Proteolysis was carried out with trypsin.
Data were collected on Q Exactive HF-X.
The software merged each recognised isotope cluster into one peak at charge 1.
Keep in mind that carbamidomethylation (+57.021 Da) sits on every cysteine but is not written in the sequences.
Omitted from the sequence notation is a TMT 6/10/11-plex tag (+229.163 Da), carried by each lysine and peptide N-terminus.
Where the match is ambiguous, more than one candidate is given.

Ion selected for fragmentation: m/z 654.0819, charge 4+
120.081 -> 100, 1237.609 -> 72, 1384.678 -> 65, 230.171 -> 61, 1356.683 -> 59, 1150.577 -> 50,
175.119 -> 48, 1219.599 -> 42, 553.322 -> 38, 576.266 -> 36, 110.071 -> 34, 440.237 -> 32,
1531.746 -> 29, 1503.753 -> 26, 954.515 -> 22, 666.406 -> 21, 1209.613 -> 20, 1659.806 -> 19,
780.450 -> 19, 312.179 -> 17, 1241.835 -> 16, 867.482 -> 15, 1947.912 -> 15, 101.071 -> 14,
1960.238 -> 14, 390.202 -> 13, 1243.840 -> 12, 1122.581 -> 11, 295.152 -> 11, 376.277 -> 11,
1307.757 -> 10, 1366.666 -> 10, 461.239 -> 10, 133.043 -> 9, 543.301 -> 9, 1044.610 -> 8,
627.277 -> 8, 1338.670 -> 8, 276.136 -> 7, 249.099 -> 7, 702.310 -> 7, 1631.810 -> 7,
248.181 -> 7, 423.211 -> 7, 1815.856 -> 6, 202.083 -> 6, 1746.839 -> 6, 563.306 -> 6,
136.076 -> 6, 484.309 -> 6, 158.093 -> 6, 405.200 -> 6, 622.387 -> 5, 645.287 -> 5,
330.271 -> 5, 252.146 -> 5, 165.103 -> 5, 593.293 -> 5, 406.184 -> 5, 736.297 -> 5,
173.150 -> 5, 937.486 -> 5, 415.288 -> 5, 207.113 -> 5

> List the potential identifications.
CADCGKSFFQSSNLIQHR - very high, 99%

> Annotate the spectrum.
175.119: y1+; 312.179: y2+; 440.237: y3+; 553.322: y4+; 666.406: y5+; 780.450: y6+; 867.482: y7+; 954.515: y8+; 390.202: b1+; 461.239: b2+; 576.266: b3+; 736.297: b4+; 1150.577: b6+; 1237.609: b7+; 1384.678: b8+; 1531.746: b9+; 1659.806: b10+; 1746.839: b11+; 1947.912: b13+; 158.093: y1-NH3+; 295.152: y2-NH3+; 423.211: y3-NH3+; 937.486: y8-NH3+; 1219.599: b7-H2O+; 1366.666: b8-H2O+; 1815.856: b12-H2O+; 1122.581: a6+; 1209.613: a7+; 1356.683: a8+; 1503.753: a9+; 1631.810: a10+; 202.083: internal SN; 276.136: internal FQ; 415.288: internal GK; 101.071: immonium Q; 110.071: immonium H; 120.081: immonium F; 133.043: immonium C(cam); 230.171: tag ion

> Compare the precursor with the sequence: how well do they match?
Since the calculated m/z is 654.0821, the error works out to -0.3 ppm.

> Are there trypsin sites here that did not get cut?
Count: 1. Location: after K6.